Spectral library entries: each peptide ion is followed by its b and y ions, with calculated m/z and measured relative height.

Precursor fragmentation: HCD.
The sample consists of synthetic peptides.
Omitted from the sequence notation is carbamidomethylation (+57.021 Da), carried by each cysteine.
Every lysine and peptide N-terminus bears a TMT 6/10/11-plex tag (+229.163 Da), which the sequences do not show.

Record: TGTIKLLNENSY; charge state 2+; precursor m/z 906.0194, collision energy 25
1480.821   4.0 "y11+"
1299.840   3.0 "b8+"
1209.668   6.0 "y8+"
1185.797   9.0 "b7+"
1072.713   7.0 "b6+"
959.629   10.0 "b5+"
852.410   5.0 "y7+"
815.482   100.0 "b11++"
771.966   79.0 "b10++"
739.326   3.0 "y6+"
714.945   69.0 "b9++"
650.424   34.0 "b8++"
626.242   6.0 "y5+"
602.371   11.0 "b4+"
593.402   45.0 "b7++"
536.860   19.0 "b6++"
512.199   3.0 "y4+"
489.287   7.0 "b3+"
388.239   3.0 "b2+"
383.156   3.0 "y3+"
331.218   14.0 "b1+"

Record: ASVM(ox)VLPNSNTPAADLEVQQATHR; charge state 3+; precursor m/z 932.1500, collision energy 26
1435.729   53.9 "y13+"
1359.714   15.4 "b11+"
1267.639   7.7 "y11+"
1196.602   15.4 "y10+"
1081.575   7.7 "y9+"
974.977   30.8 "y18++"
968.491   15.4 "y8+"
846.496   100.0 "b6+"
839.448   15.4 "y7+"
768.892   7.7 "y14++"
740.380   15.4 "y6+"
733.412   30.8 "b5+"
718.368   53.9 "y13++"
634.343   15.4 "b4+"

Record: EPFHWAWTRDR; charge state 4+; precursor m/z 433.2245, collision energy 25
740.393   5.2 "b4+"
686.339   3.4 "y10++"
637.812   3.4 "y9++"
603.334   53.5 "b3+"
564.278   25.9 "y8++"
519.260   3.4 "b10+++"
499.258   3.4 "b6++"
495.749   100.0 "y7++"
463.740   3.4 "b5++"
457.895   12.1 "y10+++"
456.266   13.8 "b2+"
402.709   24.1 "y6++"
376.521   31.0 "y8+++"
370.700   17.2 "b4++"
367.191   3.4 "y5++"
359.213   22.4 "b1+"
175.119   8.6 "y1+"

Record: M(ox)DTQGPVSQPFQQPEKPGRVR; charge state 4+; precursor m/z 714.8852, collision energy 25
1189.572   8.0 "b9+"
1068.597   7.0 "y17++"
1040.087   8.0 "y16++"
991.560   5.0 "y15++"
974.481   11.0 "b7+"
942.026   33.0 "y14++"
898.510   12.0 "y13++"
894.807   4.0 "b20+++"
834.481   100.0 "y12++"
827.445   2.0 "y20+++"
789.103   11.0 "y19+++"
778.360   30.0 "b5+"
755.420   2.0 "y18+++"
721.339   14.0 "b4+"
712.734   15.0 "y17+++"
712.420   4.0 "y10++"
693.727   17.0 "y16+++"
648.391   2.0 "y9++"
628.353   15.0 "y14+++"
599.342   3.0 "y13+++"
593.280   3.0 "b3+"
584.363   7.0 "y5+"
556.656   24.0 "y12+++"
492.233   6.0 "b2+"
471.314   2.0 "y6++"
389.910   2.0 "y8+++"
377.206   1.0 "b1+"
314.545   2.0 "y6+++"
292.685   2.0 "y5++"
175.119   3.0 "y1+"

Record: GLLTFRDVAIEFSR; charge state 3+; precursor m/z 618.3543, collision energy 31
936.479   27.0 "y8+"
839.972   41.0 "b13++"
821.452   26.0 "y7+"
796.456   31.0 "b12++"
761.476   11.0 "b5+"
727.394   6.0 "y12++"
722.922   100.0 "b11++"
722.383   37.0 "y6+"
658.400   26.0 "b10++"
651.346   21.0 "y5+"
620.328   6.0 "y10++"
614.407   21.0 "b4+"
601.858   48.0 "b9++"
538.262   18.0 "y4+"
516.806   46.0 "b7++"
513.360   16.0 "b3+"
459.292   20.0 "b6++"
409.219   39.0 "y3+"
400.276   9.0 "b2+"
326.177   5.0 "y5++"
262.151   5.0 "y2+"
175.119   42.0 "y1+"

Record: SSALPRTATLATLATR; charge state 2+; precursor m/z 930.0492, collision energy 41
1512.895   3.0 "b13+"
1399.811   2.0 "b12+"
1271.743   2.0 "y12+"
1227.726   2.0 "b10+"
1114.642   3.0 "b9+"
1018.589   10.0 "y10+"
917.541   7.0 "y9+"
846.504   4.0 "y8+"
842.993   4.0 "b15++"
841.509   4.0 "b6+"
792.470   7.0 "b14++"
756.951   9.0 "b13++"
745.457   4.0 "y7+"
728.436   4.0 "y14++"
700.409   25.0 "b12++"
692.917   2.0 "y13++"
685.408   4.0 "b5+"
649.885   17.0 "b11++"
636.375   15.0 "y12++"
632.373   7.0 "y6+"
614.367   14.0 "b10++"
588.355   99.0 "b4+"
557.825   7.0 "b9++"
475.271   100.0 "b3+"
460.288   8.0 "y4+"
404.234   47.0 "b2+"
347.204   10.0 "y3+"
317.202   30.0 "b1+"
276.167   11.0 "y2+"
175.119   85.0 "y1+"